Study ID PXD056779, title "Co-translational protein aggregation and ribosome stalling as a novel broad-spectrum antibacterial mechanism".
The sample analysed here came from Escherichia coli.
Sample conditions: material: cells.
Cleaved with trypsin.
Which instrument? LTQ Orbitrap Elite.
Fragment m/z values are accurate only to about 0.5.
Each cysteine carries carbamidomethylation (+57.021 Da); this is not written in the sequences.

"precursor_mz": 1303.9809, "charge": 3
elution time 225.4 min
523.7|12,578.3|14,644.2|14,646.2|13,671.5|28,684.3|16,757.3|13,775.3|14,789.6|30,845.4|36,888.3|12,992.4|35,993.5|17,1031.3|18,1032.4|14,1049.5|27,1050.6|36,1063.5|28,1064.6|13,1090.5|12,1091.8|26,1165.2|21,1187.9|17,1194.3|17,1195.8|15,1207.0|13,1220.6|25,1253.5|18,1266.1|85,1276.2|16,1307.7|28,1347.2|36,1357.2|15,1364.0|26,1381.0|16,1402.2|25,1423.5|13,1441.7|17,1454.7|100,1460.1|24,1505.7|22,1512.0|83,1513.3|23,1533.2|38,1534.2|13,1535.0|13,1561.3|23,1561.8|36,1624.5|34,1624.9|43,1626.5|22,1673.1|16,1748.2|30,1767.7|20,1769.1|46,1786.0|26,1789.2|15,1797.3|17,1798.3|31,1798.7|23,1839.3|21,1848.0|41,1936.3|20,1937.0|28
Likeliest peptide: YVGLN(+0.98)GAIVGM(+15.99)TTFGESAPAELLFEEFGFTVDNVVAK (medium)
Measured neutral mass: 3908.921 Da
Marked peaks:
789.6 b8
845.4 y8
888.3 b9
992.4 y9
993.5 y9+i
1049.5 y10
1063.5 y19^2
1207.0 y22^2
1307.7 y12-H2O
1423.5 b14-H2O
1441.7 b14
1454.7 y13
1460.1 b28^2
1512.0 y28^2
1533.2 b29^2
1561.3 y29^2
1624.5 b31-H2O^2
1748.2 b33^2
1767.7 b18-H2O
1786.0 b18
1797.3 b34^2